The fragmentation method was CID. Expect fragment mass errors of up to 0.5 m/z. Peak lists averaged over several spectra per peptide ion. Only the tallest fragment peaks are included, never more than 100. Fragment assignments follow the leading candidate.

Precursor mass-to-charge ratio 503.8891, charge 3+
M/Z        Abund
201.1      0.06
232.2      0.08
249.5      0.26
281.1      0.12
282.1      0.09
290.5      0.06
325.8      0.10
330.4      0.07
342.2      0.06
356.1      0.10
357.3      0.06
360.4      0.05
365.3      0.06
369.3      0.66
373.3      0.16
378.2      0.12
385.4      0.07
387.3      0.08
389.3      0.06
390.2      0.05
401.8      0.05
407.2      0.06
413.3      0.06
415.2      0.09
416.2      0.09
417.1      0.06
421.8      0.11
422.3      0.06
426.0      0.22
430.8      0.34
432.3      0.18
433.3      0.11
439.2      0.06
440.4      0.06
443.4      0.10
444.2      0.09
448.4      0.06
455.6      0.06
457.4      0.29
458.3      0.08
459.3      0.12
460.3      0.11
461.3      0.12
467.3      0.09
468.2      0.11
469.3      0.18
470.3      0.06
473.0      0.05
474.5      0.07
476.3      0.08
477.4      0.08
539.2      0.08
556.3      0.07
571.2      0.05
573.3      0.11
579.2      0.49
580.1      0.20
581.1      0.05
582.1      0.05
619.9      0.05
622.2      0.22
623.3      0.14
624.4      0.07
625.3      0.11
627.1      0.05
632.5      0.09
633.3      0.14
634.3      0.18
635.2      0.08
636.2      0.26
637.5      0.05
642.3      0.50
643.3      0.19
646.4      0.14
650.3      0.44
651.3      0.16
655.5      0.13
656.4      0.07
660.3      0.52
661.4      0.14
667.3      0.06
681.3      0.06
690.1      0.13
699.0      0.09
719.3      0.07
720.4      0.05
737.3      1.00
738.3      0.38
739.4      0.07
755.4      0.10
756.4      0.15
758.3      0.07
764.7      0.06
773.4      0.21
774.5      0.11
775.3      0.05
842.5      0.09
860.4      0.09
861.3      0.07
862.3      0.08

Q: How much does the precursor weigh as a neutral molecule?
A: Using (m/z − 1.00728) × 3, the mass is 1508.645 Da.

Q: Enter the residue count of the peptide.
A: 13 amino acid residues.

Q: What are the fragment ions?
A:
| m/z | ion |
|---|---|
| 432.3 | y3 +FEH |
| 579.2 | y4 +M[Oxidation] |
| 650.3 | y5 +A |
| 325.8 | y5^2+ |
| 737.3 | y6 +S |
| 369.3 | y6^2+ |
| 426.0 | y7^2+ +I |
| 469.3 | y8^2+ +S |
| 655.5 | y11^2+ +NEE |
| 699.0 | y12^2+ +S |
| 201.1 | b2 +IS |
| 573.3 | b5 +NEE |
| 660.3 | b6 +S |
| 773.4 | b7 +I |
| 387.3 | b7^2+ |
| 860.4 | b8 +S |
| 430.8 | b8^2+ |
| 642.3 | b6-H2O |
| 755.4 | b7-H2O |
| 457.4 | b9-H2O^2+ |
| 416.2 | a4 |
| 580.1 | y4 iso1 |
| 643.3 | b6-H2O iso1 |
| 651.3 | y5 iso1 |
| 661.4 | b6 iso1 |
| 738.3 | y6 iso1 |
| 774.5 | b7 iso1 |

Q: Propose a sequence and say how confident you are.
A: {"ISNEESISAM[Oxidation]FEH": "high"}

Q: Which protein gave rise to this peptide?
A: Ribose-phosphate pyrophosphokinase (prs, P0A717), residues 303 to 315.

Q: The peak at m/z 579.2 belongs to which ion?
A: For m/z 579.2, the assignment is y4: the last 4 residues (MFEH), charge 1+.

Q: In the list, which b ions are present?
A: b2, b5, b6, b7 and b8.

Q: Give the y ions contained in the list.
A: y3, y4, y5, y6, y7, y8, y11 and y12.